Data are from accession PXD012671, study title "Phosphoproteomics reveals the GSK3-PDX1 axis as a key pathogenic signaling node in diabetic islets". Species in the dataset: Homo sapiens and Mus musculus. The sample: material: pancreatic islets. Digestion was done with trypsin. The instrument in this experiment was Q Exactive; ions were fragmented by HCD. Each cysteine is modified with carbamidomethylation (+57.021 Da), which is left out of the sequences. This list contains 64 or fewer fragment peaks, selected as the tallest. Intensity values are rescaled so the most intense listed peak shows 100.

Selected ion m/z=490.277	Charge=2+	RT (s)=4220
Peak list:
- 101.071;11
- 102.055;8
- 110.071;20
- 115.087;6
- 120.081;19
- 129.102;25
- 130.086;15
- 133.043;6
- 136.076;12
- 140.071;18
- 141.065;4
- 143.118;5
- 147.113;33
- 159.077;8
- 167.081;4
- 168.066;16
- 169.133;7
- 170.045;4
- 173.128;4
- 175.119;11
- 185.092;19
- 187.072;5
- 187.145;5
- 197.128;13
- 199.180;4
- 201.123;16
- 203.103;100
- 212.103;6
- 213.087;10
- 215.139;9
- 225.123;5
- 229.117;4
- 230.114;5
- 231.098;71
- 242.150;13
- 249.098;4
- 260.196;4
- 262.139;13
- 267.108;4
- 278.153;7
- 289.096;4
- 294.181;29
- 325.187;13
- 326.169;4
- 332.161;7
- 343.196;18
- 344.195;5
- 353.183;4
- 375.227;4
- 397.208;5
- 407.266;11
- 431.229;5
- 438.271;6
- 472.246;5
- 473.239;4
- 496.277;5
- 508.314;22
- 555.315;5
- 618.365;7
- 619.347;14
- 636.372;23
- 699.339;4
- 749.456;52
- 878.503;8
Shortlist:
* TEIQTLFK	medium, 70%
* TEIQTIFK	very low, 30%
The I/L forms fit the peaks equally well.
Precursor neutral mass: 978.539 Da
Explained peaks for the first candidate:
203.103  a2
231.098  b2
749.456  y6
147.113  y1
294.181  y2
129.102  y1-H2O
636.372  y5
508.314  y4
120.081  F immonium
343.196  internal-IQT
130.086  y1-NH3
619.347  y5-NH3
325.187  internal-IQT-H2O
242.150  internal-IQ
197.128  internal-TL-H2O
101.071  Q immonium
407.266  y3
213.087  b2-H2O
215.139  internal-TL
878.503  y7
102.055  E immonium
618.365  y5-H2O
212.103  internal-QT-H2O
230.114  internal-QT
472.246  b4
187.145  internal-TL-CO
326.169  b3-H2O